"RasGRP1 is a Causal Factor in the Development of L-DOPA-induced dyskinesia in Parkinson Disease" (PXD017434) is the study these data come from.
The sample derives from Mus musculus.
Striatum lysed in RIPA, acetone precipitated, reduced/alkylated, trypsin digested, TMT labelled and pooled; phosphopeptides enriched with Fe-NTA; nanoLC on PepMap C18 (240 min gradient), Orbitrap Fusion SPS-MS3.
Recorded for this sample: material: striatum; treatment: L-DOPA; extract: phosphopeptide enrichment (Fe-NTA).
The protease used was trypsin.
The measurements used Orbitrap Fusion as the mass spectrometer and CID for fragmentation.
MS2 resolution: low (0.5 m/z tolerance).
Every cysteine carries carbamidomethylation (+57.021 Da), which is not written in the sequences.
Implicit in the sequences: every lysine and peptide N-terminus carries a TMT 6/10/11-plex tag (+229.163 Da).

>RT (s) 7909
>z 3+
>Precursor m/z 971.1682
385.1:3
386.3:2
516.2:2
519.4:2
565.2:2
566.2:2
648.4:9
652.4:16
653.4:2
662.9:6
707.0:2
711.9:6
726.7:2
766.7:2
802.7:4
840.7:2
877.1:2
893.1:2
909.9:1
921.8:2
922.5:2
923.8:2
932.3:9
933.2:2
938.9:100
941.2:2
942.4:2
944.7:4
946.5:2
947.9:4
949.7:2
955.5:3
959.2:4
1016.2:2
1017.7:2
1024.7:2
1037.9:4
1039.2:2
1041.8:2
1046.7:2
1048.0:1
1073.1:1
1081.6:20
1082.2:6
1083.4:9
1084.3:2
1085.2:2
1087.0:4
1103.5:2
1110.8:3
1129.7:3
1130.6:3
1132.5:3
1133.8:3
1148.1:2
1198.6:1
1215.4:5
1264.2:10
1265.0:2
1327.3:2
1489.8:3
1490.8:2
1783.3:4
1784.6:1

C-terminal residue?
R, that is, arginine.

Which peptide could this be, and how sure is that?
STTEPGPPGYSVSPPVPGRS(ph)PGLPIR [confident]

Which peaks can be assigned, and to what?
| m/z | ion |
|---|---|
| 652.4 | y6 |
| 1129.7 | y10 |
| 711.9 | y13 2+ |
| 1132.5 | y22 2+ |
| 648.4 | b4 |
| 1489.8 | b13 |
| 1264.2 | b23 2+ |
| 662.9 | y13-H3PO4 2+ |
| 949.7 | y18-H2O 2+ |
| 1046.7 | y20-H2O 2+ |
| 1081.6 | b20-H3PO4 2+ |
| 1215.4 | b23-H3PO4 2+ |
| 938.9 | precursor-H3PO4 3+ |
| 653.4 | y6 13C |
| 1490.8 | b13 13C |

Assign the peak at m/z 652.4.
The peak at m/z 652.4 comes from y6, that is, the last 6 residues (PGLPIR), charge 1+.

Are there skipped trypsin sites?
1 found, after R19.

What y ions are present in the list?
y6, y10, y13 and y22.

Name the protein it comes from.
Hepatic and glial cell adhesion molecule (Hepacam, Q640R3), residues 333 to 358.